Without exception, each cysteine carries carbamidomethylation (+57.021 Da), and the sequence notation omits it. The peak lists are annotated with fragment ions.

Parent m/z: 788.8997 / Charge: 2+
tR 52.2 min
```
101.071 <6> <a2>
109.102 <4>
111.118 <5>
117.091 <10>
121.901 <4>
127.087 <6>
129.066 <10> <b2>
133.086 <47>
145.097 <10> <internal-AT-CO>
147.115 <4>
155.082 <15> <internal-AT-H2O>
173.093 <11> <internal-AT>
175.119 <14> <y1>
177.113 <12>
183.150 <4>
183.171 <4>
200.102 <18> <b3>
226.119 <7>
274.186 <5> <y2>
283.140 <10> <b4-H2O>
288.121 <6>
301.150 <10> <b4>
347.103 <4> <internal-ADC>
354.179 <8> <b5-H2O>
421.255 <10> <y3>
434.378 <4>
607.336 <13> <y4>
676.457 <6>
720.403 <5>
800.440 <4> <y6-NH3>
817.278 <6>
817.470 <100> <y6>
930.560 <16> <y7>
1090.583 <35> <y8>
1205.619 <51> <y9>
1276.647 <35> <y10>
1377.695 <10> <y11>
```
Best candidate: GAATADCLPIWFVR
ID confidence: 0.99
Modifications: only the fixed ones
Elemental formula: C72H109N19O19S
Precursor error: -1.2 ppm
Explained intensity: 75%
Cleavages seen: 11 of 13
Stretches of unproven order: G1-A2, P9-I10

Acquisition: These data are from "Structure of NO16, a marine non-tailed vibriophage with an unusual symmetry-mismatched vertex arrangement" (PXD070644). The study's record names Vibrio anguillarum and Elsinorevirus NO16. The study solves the cryo-EM structure of the non-tailed marine vibriophage NO16 and uses proteomics to identify the proteins in the virion. One run is the whole purified virion preparation. The other is a 60 kDa SDS-PAGE band excised to identify contaminants of the purification. Experimental condition: strain: NO16; material: purified virions; extract: S-Trap trypsin digestion; genome: MH730557. The protease used was trypsin. Tandem mass spectra were obtained on Orbitrap Exploris 240 by means of HCD fragmentation.